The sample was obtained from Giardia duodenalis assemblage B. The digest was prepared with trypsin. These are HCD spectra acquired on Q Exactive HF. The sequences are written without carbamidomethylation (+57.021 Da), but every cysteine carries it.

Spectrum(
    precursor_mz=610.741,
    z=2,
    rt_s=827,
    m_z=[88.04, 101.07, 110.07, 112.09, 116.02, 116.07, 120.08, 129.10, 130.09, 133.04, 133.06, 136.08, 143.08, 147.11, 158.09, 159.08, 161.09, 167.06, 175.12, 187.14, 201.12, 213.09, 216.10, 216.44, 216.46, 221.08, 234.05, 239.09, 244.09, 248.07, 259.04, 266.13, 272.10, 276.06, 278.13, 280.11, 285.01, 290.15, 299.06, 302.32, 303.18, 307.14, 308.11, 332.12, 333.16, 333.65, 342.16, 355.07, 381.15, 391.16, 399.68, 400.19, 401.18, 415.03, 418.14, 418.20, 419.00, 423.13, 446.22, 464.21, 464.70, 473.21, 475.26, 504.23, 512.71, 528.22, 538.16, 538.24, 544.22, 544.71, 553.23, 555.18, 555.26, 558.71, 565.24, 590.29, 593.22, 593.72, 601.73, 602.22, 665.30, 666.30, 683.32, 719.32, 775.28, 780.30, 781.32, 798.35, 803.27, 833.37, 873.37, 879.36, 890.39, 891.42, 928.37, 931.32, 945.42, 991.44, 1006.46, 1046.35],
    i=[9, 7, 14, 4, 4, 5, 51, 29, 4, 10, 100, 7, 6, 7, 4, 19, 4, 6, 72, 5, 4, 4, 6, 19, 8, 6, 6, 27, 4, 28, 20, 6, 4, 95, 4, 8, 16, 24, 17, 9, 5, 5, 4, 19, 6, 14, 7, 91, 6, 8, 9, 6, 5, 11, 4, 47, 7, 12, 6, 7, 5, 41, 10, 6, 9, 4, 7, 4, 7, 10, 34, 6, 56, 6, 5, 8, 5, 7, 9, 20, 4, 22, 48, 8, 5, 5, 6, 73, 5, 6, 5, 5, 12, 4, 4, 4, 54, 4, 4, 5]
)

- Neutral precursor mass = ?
  1219.467 Da, found by subtracting 1.00728 from the m/z and multiplying the difference by 2.

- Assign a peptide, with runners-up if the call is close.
  DCFDQHQDR (0.99)

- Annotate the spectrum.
  276.06 -> b2, 798.35 -> y6, 175.12 -> y1, 555.26 -> y4, 945.42 -> y7, 120.08 -> imm(F), 683.32 -> y5, 418.20 -> y3, 473.21 -> y7 2+, 553.23 -> y8 2+, 248.07 -> a2, 290.15 -> y2, 666.30 -> y5-NH3, 333.65 -> y5-NH3 2+, 110.07 -> imm(H), 423.13 -> b3, 544.71 -> y8-NH3 2+, 133.04 -> imm(C(cam)), 399.68 -> y6 2+, 601.73 -> parent-H2O 2+, 88.04 -> a1, 280.11 -> int. CF-CO, 391.16 -> y6-NH3 2+, 544.22 -> y8-H2O 2+, 342.16 -> y5 2+, 538.16 -> b4, 464.21 -> y7-H2O 2+, 101.07 -> imm(Q), 781.32 -> y6-NH3, 266.13 -> int. QH, 381.15 -> int. DQH, 216.10 -> int. DQ-CO, 400.19 -> y3-H2O, 333.16 -> y5-H2O 2+, 464.70 -> y7-NH3 2+, 803.27 -> b6, 401.18 -> y3-NH3, 1046.35 -> b8, 775.28 -> a6, 308.11 -> int. CF, 158.09 -> y1-NH3, 665.30 -> y5-H2O, 528.22 -> int. FDQH, 538.24 -> y4-NH3, 278.13 -> y4 2+, 244.09 -> int. DQ, 112.09 -> imm(R-NH3)

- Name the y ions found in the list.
  y1, y2, y3, y4, y5, y6, y7 and y8.

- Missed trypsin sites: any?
  Missed sites: 0.

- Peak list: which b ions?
  b2, b3, b4, b6 and b8.